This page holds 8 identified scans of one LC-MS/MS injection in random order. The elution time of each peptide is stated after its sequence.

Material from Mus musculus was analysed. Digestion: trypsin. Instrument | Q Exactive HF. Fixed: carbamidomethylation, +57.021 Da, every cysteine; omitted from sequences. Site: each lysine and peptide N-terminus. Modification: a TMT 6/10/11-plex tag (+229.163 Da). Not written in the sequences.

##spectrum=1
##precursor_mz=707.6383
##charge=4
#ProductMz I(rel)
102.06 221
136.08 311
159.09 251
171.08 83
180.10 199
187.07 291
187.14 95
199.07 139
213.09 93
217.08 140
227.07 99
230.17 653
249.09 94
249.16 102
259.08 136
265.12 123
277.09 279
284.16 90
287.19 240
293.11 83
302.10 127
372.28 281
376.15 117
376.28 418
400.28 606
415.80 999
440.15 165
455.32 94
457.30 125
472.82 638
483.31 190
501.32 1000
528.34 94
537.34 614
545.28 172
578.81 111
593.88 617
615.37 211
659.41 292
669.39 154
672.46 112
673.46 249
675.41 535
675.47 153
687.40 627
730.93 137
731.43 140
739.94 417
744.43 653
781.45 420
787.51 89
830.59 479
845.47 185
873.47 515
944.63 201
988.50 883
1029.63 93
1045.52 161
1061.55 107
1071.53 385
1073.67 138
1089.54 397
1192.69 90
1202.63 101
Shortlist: {"GITWGEDTLM(+15.99)EYLENPKK": "99%"}
Fragment ions:
501.32: b3
415.80: y3^2
988.50: b7
230.17: intact tag
744.43: b5
472.82: y4^2
687.40: b4
593.88: y6^2
537.34: y5^2
400.28: b2
675.41: y7^2
873.47: b6
830.59: y3
376.28: y1
739.94: y8^2
1089.54: b8
1071.53: b8-18
136.08: imm. Y
659.41: a4
187.07: int. GE
372.28: a2
277.09: int. M(+15.99)E
159.09: imm. W
287.19: b1
102.06: imm. E
944.63: y4
483.31: b3-18
845.47: a6
440.15: int. M(+15.99)EY
669.39: b4-18
731.43: y8-18^2 iso1
217.08: int. DT
199.07: int. DT-18
1073.67: y5
730.93: y8-18^2
259.08: int. M(+15.99)E-18
302.10: int. GED
265.12: int. EY-28
1061.55: a8
1202.63: b9
455.32: int. PK
528.34: y5-18^2
249.09: int. M(+15.99)E-28
293.11: int. EY
RT: 82.0 min

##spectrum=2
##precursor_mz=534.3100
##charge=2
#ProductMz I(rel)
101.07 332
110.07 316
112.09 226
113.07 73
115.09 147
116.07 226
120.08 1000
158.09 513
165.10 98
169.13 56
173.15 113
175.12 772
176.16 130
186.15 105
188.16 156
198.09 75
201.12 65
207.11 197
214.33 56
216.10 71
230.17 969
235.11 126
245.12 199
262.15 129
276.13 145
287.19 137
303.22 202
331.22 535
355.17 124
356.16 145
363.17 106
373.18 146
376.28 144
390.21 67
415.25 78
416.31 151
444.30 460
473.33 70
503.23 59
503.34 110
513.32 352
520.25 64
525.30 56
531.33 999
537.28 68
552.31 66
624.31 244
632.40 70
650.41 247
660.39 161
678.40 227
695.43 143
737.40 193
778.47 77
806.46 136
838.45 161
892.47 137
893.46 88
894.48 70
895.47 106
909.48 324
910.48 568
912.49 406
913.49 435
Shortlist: {"TISFQSR": "99%"}
Fragment ions:
120.08: imm. F
531.33: b3
230.17: intact tag
175.12: y1
331.22: b1
158.09: y1-17
444.30: b2
513.32: b3-18
101.07: imm. Q
650.41: a4
624.31: y5
678.40: b4
112.09: imm. R-17
303.22: a1
245.12: y2-17
207.11: int. SF-28
737.40: y6
660.39: b4-18
416.31: a2
373.18: y3-17
276.13: int. FQ
806.46: b5
262.15: y2
235.11: int. SF
503.34: a3
363.17: int. SFQ
778.47: a5
198.09: int. QS-18
216.10: int. QS
537.28: y4
390.21: y3
201.12: int. IS
520.25: y4-17
525.30: precursor-18^2
RT: 32.9 min

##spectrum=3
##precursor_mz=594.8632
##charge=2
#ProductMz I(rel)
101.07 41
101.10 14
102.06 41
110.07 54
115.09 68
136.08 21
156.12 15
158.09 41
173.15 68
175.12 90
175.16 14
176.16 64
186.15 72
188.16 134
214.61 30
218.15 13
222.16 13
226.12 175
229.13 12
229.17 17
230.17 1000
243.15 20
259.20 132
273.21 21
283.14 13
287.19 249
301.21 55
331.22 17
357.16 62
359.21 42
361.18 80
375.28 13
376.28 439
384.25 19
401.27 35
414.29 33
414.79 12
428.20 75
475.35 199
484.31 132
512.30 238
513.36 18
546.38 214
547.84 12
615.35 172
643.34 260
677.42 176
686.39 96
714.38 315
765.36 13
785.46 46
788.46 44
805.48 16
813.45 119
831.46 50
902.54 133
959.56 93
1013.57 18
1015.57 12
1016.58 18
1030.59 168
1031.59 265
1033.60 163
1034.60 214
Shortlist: {"GPQMAVK": "99%"}
Fragment ions:
230.17: intact tag
376.28: y1
714.38: b5
643.34: b4
287.19: b1
512.30: b3
546.38: y3
475.35: y2
677.42: y4
226.12: int. PQ
615.35: a4
902.54: y6
484.31: a3
259.20: a1
813.45: b6
686.39: a5
428.20: int. PQMA
357.16: int. PQM
785.46: a6
788.46: y5-17
101.07: imm. Q
384.25: b2
805.48: y5
RT: 32.1 min

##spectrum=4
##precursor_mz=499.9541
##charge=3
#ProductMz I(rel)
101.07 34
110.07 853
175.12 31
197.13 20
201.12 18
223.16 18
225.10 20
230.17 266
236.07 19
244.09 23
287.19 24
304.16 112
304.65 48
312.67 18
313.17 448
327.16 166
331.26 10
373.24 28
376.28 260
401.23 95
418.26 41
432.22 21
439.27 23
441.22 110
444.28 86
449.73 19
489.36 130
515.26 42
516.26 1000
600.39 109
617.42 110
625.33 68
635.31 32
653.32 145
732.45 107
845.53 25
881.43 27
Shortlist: {"GNDHLDQLK": "99%"}
Fragment ions:
516.26: b3
110.07: imm. H
230.17: intact tag
376.28: y1
327.16: b4^2
653.32: b4
489.36: y2
441.22: b6^2
617.42: y3
600.39: y3-17
732.45: y4
401.23: b2
625.33: a4
101.07: imm. Q
635.31: b4-18
373.24: a2
881.43: b6
845.53: y5
287.19: b1
244.09: int. DQ
432.22: b6-18^2
RT: 29.9 min

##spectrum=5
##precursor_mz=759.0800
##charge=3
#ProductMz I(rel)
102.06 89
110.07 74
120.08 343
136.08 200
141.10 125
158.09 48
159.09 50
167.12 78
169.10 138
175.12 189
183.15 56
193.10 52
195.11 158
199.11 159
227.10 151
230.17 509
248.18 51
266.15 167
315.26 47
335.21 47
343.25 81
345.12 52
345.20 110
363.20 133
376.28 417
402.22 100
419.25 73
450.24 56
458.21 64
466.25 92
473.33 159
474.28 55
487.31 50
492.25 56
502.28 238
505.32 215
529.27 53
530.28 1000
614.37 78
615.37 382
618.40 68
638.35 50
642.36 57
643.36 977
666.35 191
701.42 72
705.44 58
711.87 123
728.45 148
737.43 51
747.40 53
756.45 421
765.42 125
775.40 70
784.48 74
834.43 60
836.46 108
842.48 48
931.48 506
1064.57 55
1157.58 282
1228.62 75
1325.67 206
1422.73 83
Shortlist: {"DGQLLPPPAPEPSCLWLR": "99%"}
Fragment ions:
530.28: b3
643.36: b4
230.17: intact tag
931.48: y7
756.45: b5
615.37: a4
1157.58: y9
502.28: a3
1325.67: y11
175.12: y1
266.15: int. PPA
199.11: int. PE-28
195.11: int. PP
227.10: int. PE
728.45: a5
169.10: int. PA
363.20: int. PPPA
141.10: int. PA-28
711.87: y12^2
345.20: b1
402.22: b2
466.25: y7^2
102.06: imm. E
1422.73: y12
167.12: int. PP-28
1228.62: y10
458.21: int. PSCL
834.43: y6
492.25: int. PPAPE
474.28: y3
747.40: y5
345.12: int. PSC
159.09: imm. W
158.09: y1-17
RT: 82.9 min

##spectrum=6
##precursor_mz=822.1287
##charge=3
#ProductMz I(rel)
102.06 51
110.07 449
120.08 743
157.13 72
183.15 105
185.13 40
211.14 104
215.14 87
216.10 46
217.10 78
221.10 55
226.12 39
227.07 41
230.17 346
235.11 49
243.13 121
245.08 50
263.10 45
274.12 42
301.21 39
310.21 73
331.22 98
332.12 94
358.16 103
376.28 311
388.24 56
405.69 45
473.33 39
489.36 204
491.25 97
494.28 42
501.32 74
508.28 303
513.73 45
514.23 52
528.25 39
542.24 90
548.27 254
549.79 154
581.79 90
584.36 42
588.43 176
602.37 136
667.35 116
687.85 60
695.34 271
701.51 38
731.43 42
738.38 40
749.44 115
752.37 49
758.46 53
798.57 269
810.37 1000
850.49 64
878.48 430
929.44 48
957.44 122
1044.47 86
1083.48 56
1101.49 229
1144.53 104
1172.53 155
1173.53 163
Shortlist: {"ASITFEHM(+15.99)FEEVPIVIK": "99%"}
Fragment ions:
120.08: imm. F
110.07: imm. H
878.48: b6
230.17: intact tag
376.28: y1
508.28: b7^2
798.57: y5
489.36: y2
588.43: y3
602.37: b4
749.44: b5
183.15: int. PI-28
211.14: int. PI
358.16: int. EEV
491.25: int. ITFE
581.79: b8^2
215.14: int. IT
501.32: b3
310.21: int. VPI
850.49: a6
388.24: b2
102.06: imm. E
584.36: b4-18
731.43: b5-18
301.21: b1
473.33: a3
701.51: y4
RT: 80.7 min

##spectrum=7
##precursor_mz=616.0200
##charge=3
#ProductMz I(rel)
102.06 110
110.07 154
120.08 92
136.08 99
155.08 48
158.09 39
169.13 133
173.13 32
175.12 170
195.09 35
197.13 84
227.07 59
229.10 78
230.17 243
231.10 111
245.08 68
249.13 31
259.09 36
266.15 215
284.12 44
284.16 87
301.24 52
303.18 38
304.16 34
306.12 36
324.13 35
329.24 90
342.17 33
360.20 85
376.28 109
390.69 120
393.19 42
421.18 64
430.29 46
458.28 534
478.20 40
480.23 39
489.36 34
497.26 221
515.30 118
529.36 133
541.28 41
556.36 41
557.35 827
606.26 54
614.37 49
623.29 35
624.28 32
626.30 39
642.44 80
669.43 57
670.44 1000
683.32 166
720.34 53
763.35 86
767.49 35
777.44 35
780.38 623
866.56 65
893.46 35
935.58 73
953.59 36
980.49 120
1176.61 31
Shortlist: {"VEVLPVSLPGEHGQR": "99%"}
Fragment ions:
670.44: b4
557.35: b3
780.38: y7
458.28: b2
230.17: intact tag
497.26: y4
266.15: int. PVS-18
175.12: y1
683.32: y6
110.07: imm. H
529.36: a3
169.13: int. PV-28
390.69: y7^2
980.49: y9
102.06: imm. E
329.24: b1
284.16: int. PVS
763.35: y7-17
360.20: y3
197.13: int. PV
642.44: a4
935.58: b7-18
866.56: b6
421.18: int. PGEH
606.26: int. PGEHGQ
301.24: a1
155.08: int. PG
430.29: a2
284.12: int. PGE
478.20: int. PGEHG
480.23: y4-17
626.30: y5
158.09: y1-17
303.18: y2
306.12: int. GEH-18
953.59: b7
324.13: int. GEH
893.46: y8
195.09: int. HG
767.49: b5
342.17: y6^2
1176.61: y11
249.13: y4^2
RT: 60.8 min

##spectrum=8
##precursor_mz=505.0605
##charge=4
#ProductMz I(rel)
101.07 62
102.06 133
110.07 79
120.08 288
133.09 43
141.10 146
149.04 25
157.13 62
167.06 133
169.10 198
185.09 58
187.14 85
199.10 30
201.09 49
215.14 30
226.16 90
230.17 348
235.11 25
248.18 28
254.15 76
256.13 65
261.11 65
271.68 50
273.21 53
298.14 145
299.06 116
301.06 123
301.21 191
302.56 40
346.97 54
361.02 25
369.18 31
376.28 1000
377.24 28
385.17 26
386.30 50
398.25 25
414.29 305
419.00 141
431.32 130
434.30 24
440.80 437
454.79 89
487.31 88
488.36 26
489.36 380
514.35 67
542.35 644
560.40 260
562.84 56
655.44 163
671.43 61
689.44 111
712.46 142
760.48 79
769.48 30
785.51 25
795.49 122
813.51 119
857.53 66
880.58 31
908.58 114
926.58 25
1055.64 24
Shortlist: {"ALQLGTLFSPAEALK": "99%"}
Fragment ions:
376.28: y1
542.35: b3
489.36: y2
230.17: intact tag
414.29: b2
120.08: imm. F
560.40: y3
169.10: int. PA
301.21: b1
655.44: b4
141.10: int. PA-28
298.14: int. PAE
712.46: b5
102.06: imm. E
795.49: b6-18
813.51: b6
908.58: b7-18
689.44: y4
187.14: int. TL-28
760.48: y5
514.35: a3
857.53: y6
256.13: int. SPA
101.07: imm. Q
671.43: y4-18
185.09: int. SP
273.21: a1
386.30: a2
201.09: int. AE
369.18: int. PAEA
215.14: int. TL
385.17: int. SPAE
785.51: a6
926.58: b7
235.11: int. FS
1055.64: b8-18
RT: 91.2 min